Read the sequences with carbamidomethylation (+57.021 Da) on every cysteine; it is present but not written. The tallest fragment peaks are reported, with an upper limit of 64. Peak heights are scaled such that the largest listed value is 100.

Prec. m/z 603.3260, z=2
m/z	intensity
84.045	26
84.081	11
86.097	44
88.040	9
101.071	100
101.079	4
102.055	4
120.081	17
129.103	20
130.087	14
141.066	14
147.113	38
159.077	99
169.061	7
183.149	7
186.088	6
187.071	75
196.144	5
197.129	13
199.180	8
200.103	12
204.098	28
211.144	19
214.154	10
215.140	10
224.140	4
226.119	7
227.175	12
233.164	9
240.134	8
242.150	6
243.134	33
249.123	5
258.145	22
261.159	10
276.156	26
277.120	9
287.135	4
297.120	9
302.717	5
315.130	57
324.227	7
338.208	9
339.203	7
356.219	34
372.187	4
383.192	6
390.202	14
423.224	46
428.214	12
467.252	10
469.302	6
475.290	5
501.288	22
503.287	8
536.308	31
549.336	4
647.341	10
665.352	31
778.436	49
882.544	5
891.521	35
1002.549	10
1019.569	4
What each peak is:
E-H2O immonium 84.045
K-NH3 immonium 84.081
L/I immonium 86.097
a1 88.040
Q immonium 101.071
E immonium 102.055
F immonium 120.081
y1-H2O 129.103
y1-NH3 130.087
y1 147.113
a2 159.077
b2-H2O 169.061
b2 187.071
int(LL-CO) 199.180
int(AQ) 200.103
int(QL-CO) 214.154
int(LE-CO) 215.140
int(LL) 227.175
int(LF-CO) 233.164
int(QL) 242.150
int(LE) 243.134
int(FE-CO) 249.123
y2-H2O 258.145
int(LF) 261.159
y2 276.156
int(FE) 277.120
a3 287.135
b3-H2O 297.120
b3 315.130
int(LLE-H2O) 338.208
int(LLE) 356.219
int(ELF) 390.202
y3 423.224
b4 428.214
int(LLEL) 469.302
y8-H2O++ 501.288
int(LELF) 503.287
y4 536.308
y5-H2O 647.341
y5 665.352
y6 778.436
y7 891.521
y8-NH3 1002.549
y8 1019.569
Assignment: DAQLLELFEK - firm
PTMs: none
Error: +2.9 ppm
Intensity explained: 86%
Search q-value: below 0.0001
Organism: Caenorhabditis elegans
Neutral mass: 1204.637 Da

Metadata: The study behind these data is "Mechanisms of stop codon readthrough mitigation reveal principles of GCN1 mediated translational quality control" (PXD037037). The study's record names Caenorhabditis elegans and Homo sapiens. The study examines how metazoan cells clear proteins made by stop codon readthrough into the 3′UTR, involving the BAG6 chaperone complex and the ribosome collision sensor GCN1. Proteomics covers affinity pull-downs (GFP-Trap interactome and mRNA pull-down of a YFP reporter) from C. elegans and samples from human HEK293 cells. Digestion was done with trypsin. For these measurements the instrument was Q Exactive HF and fragmentation was done by HCD.